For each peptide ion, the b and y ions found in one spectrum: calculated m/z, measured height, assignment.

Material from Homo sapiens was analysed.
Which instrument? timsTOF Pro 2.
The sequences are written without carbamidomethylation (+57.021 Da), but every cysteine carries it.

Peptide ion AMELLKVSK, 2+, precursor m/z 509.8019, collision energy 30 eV
234.145[704] "y(2)"
332.127[1000] "b(3)"
333.213[963] "y(3)"
445.212[444] "b(4)"
461.308[185] "y(4)"
574.392[629] "y(5)"
686.391[574] "b(6)"
687.476[481] "y(6)"
785.459[407] "b(7)"
816.519[963] "y(7)"
872.491[685] "b(8)"

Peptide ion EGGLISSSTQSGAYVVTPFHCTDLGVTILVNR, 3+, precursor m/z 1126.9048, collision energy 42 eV
357.177[703] "b(4)"
388.230[253] "y(3)"
470.261[1000] "b(5)"
557.293[428] "b(6)"
614.398[385] "y(5)"
731.357[604] "b(8)"
832.405[439] "b(9)"
871.456[736] "y(15)++"
871.536[319] "y(8)"
921.980[494] "y(16)++"
960.463[132] "b(10)"
984.620[110] "y(9)"
1138.099[121] "y(20)++"
1140.534[670] "b(22)++"
1166.609[231] "y(21)++"
1175.554[791] "b(13)"
1210.126[264] "y(22)++"
1254.589[439] "b(24)++"
1274.155[461] "y(23)++"
1324.679[242] "y(24)++"
1360.725[110] "y(12)"
1368.195[154] "y(25)++"
1411.711[428] "y(26)++"
1455.227[308] "y(27)++"

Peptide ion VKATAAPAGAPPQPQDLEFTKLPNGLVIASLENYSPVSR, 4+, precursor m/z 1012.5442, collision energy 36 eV
262.151[182] "y(2)"
458.272[773] "y(4)"
468.269[400] "b(11)++"
471.293[282] "b(5)"
542.330[109] "b(6)"
545.304[746] "y(5)"
576.288[354] "y(10)++"
580.825[191] "b(13)++"
639.382[191] "b(7)"
668.349[1000] "y(12)++"
693.380[491] "b(15)++"
708.367[91] "y(6)"
750.894[446] "b(16)++"
767.441[182] "b(9)"
822.410[191] "y(7)"
838.478[91] "b(10)"
935.531[191] "b(11)"
951.453[491] "y(8)"
996.015[455] "b(20)++"
1064.537[100] "y(9)"
1116.605[227] "b(22)++"
1151.569[300] "y(10)"
1160.642[109] "b(13)"
1217.652[91] "y(22)++"
1307.205[373] "b(26)++"
1331.708[327] "y(24)++"
1356.740[446] "b(27)++"
1413.282[91] "b(28)++"
1444.264[100] "y(26)++"
1448.800[91] "b(29)++"
1613.380[100] "b(32)++"

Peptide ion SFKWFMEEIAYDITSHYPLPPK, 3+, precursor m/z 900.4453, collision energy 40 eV
235.108[182] "b(2)"
244.166[167] "y(2)"
341.218[1000] "y(3)"
363.203[924] "b(3)"
469.758[561] "y(8)++"
543.242[788] "b(8)++"
549.282[651] "b(4)"
551.355[636] "y(5)"
576.824[773] "y(10)++"
634.338[348] "y(11)++"
696.350[606] "b(5)"
714.419[379] "y(6)"
881.413[530] "b(14)++"
936.973[833] "y(16)++"
938.509[333] "y(8)"
1002.493[758] "y(17)++"
1039.557[197] "y(9)"
1076.027[758] "y(18)++"
1152.641[242] "y(10)"
1169.067[167] "y(19)++"
1180.059[924] "b(19)++"
1233.114[151] "y(20)++"
1267.668[651] "y(11)"
1430.731[151] "y(12)"
1501.769[758] "y(13)"

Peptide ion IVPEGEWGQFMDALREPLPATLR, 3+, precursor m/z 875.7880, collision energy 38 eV
288.203[379] "y(2)"
557.341[431] "y(5)"
676.388[172] "y(12)++"
815.443[1000] "y(14)++"
865.422[362] "b(15)++"
907.983[983] "y(16)++"
996.479[741] "b(9)"
1001.022[224] "y(17)++"
1094.054[172] "y(19)++"
1207.102[741] "y(21)++"

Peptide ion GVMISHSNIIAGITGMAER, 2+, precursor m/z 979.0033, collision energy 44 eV
288.138[1000] "b(3)"
375.199[270] "y(3)"
401.222[175] "b(4)"
488.254[238] "b(5)"
506.239[349] "y(4)"
563.261[175] "y(5)"
625.313[333] "b(6)"
664.308[492] "y(6)"
712.345[87] "b(7)"
777.392[357] "y(7)"
834.414[159] "y(8)"
905.451[87] "y(9)"
939.472[222] "b(9)"
1018.535[278] "y(10)"
1052.556[373] "b(10)"
1123.593[198] "b(11)"
1131.619[182] "y(11)"
1245.662[349] "y(12)"
1293.698[79] "b(13)"
1332.694[198] "y(13)"
1394.746[294] "b(14)"
1469.753[270] "y(14)"
1556.785[79] "y(15)"

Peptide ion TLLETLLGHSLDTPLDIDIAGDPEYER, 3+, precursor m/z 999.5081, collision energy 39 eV
304.162[169] "y(2)"
467.225[631] "y(3)"
558.313[354] "b(5)"
596.267[569] "y(4)"
693.320[662] "y(5)"
784.482[846] "b(7)"
802.948[385] "b(15)++"
860.462[1000] "b(16)++"
865.369[1000] "y(7)"
936.406[169] "y(8)"
1049.490[508] "y(9)"
1164.517[154] "y(10)"
1178.678[615] "b(11)"
1293.705[154] "b(12)"
1392.628[431] "y(12)"
1394.753[169] "b(13)"

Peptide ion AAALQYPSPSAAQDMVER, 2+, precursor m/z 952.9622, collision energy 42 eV
214.119[197] "b(3)"
304.162[386] "y(2)"
327.203[701] "b(4)"
455.261[323] "b(5)"
534.270[299] "y(4)"
618.325[701] "b(6)"
649.297[173] "y(5)"
715.377[331] "b(7)"
777.356[157] "y(6)"
802.409[252] "b(8)"
848.393[394] "y(7)"
986.494[181] "b(10)"
1057.531[87] "b(11)"
1103.515[189] "y(10)"
1190.547[339] "y(11)"
1287.600[1000] "y(12)"
1450.663[323] "y(13)"
1578.722[87] "y(14)"

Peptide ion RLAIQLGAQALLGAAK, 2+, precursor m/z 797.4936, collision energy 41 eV
218.150[313] "y(2)"
346.208[179] "y(4)"
459.293[1000] "y(5)"
572.377[597] "y(6)"
582.372[373] "b(5)"
695.456[403] "b(6)"
1022.611[403] "b(10)"
1135.695[149] "b(11)"
1305.800[149] "b(13)"

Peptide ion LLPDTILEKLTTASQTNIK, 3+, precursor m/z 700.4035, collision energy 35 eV
345.693[800] "y(6)++"
381.211[363] "y(7)++"
475.287[125] "y(4)"
512.308[125] "b(9)++"
538.801[125] "y(10)++"
602.848[550] "y(11)++"
667.370[475] "y(12)++"
690.378[837] "y(6)"
723.912[125] "y(13)++"
761.415[450] "y(7)"
766.471[312] "b(7)"
780.454[1000] "y(14)++"
830.978[800] "y(15)++"
862.463[663] "y(8)"
888.491[312] "y(16)++"
920.507[137] "b(17)++"
937.017[725] "y(17)++"
963.511[888] "y(9)"
993.560[288] "y(18)++"
1076.595[262] "y(10)"
1204.690[125] "y(11)"

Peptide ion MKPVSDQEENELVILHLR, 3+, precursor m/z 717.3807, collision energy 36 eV
288.203[224] "y(2)"
375.753[68] "y(6)++"
425.262[304] "y(3)"
432.295[348] "y(7)++"
456.264[137] "b(4)"
496.816[174] "y(8)++"
522.737[217] "b(9)++"
538.346[385] "y(4)"
543.296[155] "b(5)"
553.838[137] "y(9)++"
644.280[267] "b(11)++"
651.430[1000] "y(5)"
750.356[68] "b(13)++"
750.498[509] "y(6)"
847.939[242] "y(14)++"
863.583[199] "y(7)"
897.473[168] "y(15)++"
946.000[509] "y(16)++"
992.625[68] "y(8)"
1044.467[149] "b(9)"
1106.668[311] "y(9)"
1158.510[168] "b(10)"
1235.711[366] "y(10)"
1287.552[255] "b(11)"
1364.753[205] "y(11)"
1492.812[137] "y(12)"

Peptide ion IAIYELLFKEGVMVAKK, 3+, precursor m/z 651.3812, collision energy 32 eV
298.213[137] "b(3)"
445.313[562] "y(4)"
568.828[164] "y(10)++"
576.354[1000] "y(5)"
590.318[493] "b(5)"
625.370[904] "y(11)++"
681.913[493] "y(12)++"
703.403[301] "b(6)"
732.444[288] "y(7)"
746.434[781] "y(13)++"
803.949[603] "b(14)++"
816.487[726] "b(7)"
827.965[959] "y(14)++"
861.486[343] "y(8)"
884.508[753] "y(15)++"
920.026[932] "y(16)++"
989.581[699] "y(9)"
1136.650[740] "y(10)"
1249.734[315] "y(11)"
1362.818[164] "y(12)"